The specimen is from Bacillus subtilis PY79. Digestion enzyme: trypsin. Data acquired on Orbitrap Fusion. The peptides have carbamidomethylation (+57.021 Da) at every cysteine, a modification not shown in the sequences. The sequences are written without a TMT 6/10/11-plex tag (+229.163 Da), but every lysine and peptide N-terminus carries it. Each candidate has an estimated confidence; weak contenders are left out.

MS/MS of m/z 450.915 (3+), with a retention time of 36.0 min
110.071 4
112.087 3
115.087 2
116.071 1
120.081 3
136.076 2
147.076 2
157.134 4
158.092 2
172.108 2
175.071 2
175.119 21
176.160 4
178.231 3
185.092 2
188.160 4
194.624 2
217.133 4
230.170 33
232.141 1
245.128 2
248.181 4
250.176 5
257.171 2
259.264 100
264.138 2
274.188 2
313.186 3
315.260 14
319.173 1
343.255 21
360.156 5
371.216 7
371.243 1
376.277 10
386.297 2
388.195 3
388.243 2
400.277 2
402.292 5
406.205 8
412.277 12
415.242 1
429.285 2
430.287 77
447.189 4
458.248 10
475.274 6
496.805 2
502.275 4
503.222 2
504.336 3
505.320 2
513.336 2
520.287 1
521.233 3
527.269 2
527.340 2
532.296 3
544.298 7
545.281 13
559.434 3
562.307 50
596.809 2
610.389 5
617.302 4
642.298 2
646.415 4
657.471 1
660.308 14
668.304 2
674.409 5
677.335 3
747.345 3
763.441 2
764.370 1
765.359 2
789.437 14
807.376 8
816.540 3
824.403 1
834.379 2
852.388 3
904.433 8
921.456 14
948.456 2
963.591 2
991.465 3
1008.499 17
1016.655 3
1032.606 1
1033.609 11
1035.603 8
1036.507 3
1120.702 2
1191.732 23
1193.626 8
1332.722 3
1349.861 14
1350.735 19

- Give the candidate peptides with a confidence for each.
  ISPFDSSGRR
Conf.: 0.99
Alternatives: none found

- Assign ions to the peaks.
  430.29 [b2], 562.31 [y5], 230.17 [intact tag], 343.26 [b1], 175.12 [y1], 1350.74 [precursor], 660.31 [y6-17], 789.44 [b5], 921.46 [y8], 315.26 [a1], 545.28 [y5-17], 412.28 [b2-18], 458.25 [y4-17], 807.38 [y7-17], 904.43 [y8-17], 371.22 [y3-17], 544.30 [y5-18], 475.27 [y4], 360.16 [int. PFD], 674.41 [b4], 402.29 [a2], 217.13 [int. PF-28], 646.42 [a4], 447.19 [int. SPFD], 120.08 [immonium F], 677.34 [y6], 388.20 [int. SSGR], 112.09 [immonium R-17], 991.47 [y9-17], 158.09 [y1-17], 388.24 [y3], 147.08 [int. SS-28], 185.09 [int. SP], 175.07 [int. SS], 245.13 [int. PF], 527.34 [b3], 194.62 [y3(2+)], 824.40 [y7]

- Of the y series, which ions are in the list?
  y1, y3, y4, y5, y6, y7 and y8.

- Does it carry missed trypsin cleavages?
  missed=1; after R9.

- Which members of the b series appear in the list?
  b1, b2, b3, b4 and b5.